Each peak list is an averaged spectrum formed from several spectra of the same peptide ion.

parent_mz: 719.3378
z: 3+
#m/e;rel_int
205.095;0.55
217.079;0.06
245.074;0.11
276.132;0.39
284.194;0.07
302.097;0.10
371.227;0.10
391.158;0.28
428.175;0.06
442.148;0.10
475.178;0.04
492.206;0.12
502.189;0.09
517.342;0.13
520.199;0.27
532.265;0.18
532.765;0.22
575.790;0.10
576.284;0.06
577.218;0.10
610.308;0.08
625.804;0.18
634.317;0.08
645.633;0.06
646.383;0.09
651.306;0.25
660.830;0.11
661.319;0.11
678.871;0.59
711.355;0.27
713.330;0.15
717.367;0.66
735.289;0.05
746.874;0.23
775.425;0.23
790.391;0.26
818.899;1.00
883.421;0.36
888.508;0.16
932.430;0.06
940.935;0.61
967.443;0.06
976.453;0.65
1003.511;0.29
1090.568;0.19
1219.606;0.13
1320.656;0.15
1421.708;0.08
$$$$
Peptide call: GFADEGSATTESDIEETLKR
Match probability: 99%
Formula: C89H142N24O38 | Calculated mass: 2154.9917 Da | Cleavages seen: 14 of 19 | Residues the ladder does not order: G1-F2, S12-D13, T17-R20
Peak annotations:
205.095  b(2)
217.079  int ES
245.074  int DE
276.132  b(3)
302.097  int DEG
391.158  b(4)
492.206  a(5)
502.189  b(5)-18
517.342  y(4)
520.199  b(5)
577.218  b(6)
610.308  y(10)^2
646.383  y(5)
651.306  y(18)^3
660.830  y(11)^2
711.355  y(12)^2
713.330  p-18^3
735.289  b(8)
746.874  y(13)^2
775.425  y(6)
790.391  y(14)^2
818.899  y(15)^2
883.421  y(16)^2
888.508  y(7)
940.935  y(17)^2
967.443  y(18)-18^2
976.453  y(18)^2
1090.568  y(9)
1219.606  y(10)
1320.656  y(11)
1421.708  y(12)

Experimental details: This sample is of Zea mays origin. Tandem mass spectra were obtained by CID.